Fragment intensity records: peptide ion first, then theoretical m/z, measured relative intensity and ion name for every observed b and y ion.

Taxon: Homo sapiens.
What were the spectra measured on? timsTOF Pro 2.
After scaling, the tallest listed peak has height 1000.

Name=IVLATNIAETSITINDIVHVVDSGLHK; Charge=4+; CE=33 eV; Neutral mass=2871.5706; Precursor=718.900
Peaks
213.160;432 "b2"
326.244;585 "b3"
397.281;450 "b4"
496.270;811 "y9^2"
498.329;378 "b5"
541.309;243 "y5"
602.346;595 "y11^2"
612.372;1000 "b6"
656.336;450 "y6"
659.859;455 "y12^2"
716.881;811 "y13^2"
725.456;581 "b7"
755.405;383 "y7"
773.423;608 "y14^2"
796.493;441 "b8"
823.947;833 "y15^2"
854.473;324 "y8"
880.489;302 "y16^2"
924.005;387 "y17^2"
925.535;360 "b9"
974.529;153 "y18^2"
991.532;378 "y9"
1026.583;347 "b10"
1039.050;549 "y19^2"
1074.568;923 "y20^2"
1090.600;225 "y10"
1109.128;41 "b21^2"
1113.615;198 "b11"
1188.132;288 "y22^2"
1363.740;261 "b26^2"
1432.754;221 "y13"

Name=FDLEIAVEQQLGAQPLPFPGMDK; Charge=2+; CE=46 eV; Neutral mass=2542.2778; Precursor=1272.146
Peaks
547.254;1000 "y5"
618.313;517 "b5"
689.350;494 "b6"
791.376;393 "y7"
1001.512;393 "y9"
1045.520;405 "b9"
1257.630;427 "y12"
1286.663;809 "b11"
1370.714;955 "y13"

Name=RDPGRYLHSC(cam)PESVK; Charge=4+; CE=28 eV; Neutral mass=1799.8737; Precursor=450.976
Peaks
246.181;591 "y2"
272.135;762 "b2"
333.213;238 "y3"
429.733;604 "b7^2"
559.309;542 "y5"
621.793;1000 "b10^2"
670.320;677 "b11^2"
716.854;848 "y12^2"
734.841;970 "b12^2"
806.371;628 "y7"